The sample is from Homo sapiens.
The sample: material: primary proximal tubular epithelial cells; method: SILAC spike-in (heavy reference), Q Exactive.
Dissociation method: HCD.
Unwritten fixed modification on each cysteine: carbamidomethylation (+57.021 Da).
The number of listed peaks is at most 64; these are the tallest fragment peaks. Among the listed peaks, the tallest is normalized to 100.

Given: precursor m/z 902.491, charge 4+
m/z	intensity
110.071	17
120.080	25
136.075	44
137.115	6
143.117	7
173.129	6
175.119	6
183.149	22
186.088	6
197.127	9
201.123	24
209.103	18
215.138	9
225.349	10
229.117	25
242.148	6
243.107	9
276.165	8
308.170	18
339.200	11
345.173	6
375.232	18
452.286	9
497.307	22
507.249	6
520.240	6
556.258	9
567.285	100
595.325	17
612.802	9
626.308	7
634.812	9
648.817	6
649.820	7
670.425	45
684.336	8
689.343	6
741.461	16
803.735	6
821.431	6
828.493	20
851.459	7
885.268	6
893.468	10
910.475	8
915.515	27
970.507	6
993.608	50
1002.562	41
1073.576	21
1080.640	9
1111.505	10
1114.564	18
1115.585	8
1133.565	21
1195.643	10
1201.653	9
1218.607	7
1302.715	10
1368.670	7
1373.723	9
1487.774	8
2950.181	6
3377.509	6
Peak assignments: 110.071 is immonium H, 136.075 is immonium Y, 173.129 is internal SL-CO, 175.119 is y1, 186.088 is internal NA, 197.127 is internal VP, 201.123 is internal SL, 209.103 is b2, 215.138 is internal LT, 242.148 is internal LQ, 243.107 is internal AGN, 276.165 is y2, 308.170 is b3, 339.200 is internal PLQ, 345.173 is b7-H2O^2+, 375.232 is y3, 452.286 is internal PLQL, 567.285 is b12^2+, 648.817 is b13^2+, 670.425 is y6, 684.336 is b14^2+, 689.343 is b7-H2O, 741.461 is y7, 828.493 is y8, 915.515 is y9, 1002.562 is y10, 1073.576 is y11, 1133.565 is b12, 1201.653 is y12, 1302.715 is y13, 1373.723 is y14
Match: HAVPTNSLAGNAYALTSPLQLLATQASSSAPVVVTR picked at isotope +1 (90%)
Modifications: none; Molecular formula: C158H261N45O51; Theoretical neutral mass: 3604.9213 Da; Cleavages seen: 17 of 35; Protein: Forkhead box protein K1 (FOXK1, P85037); Protein positions: 628-663; Species: Homo sapiens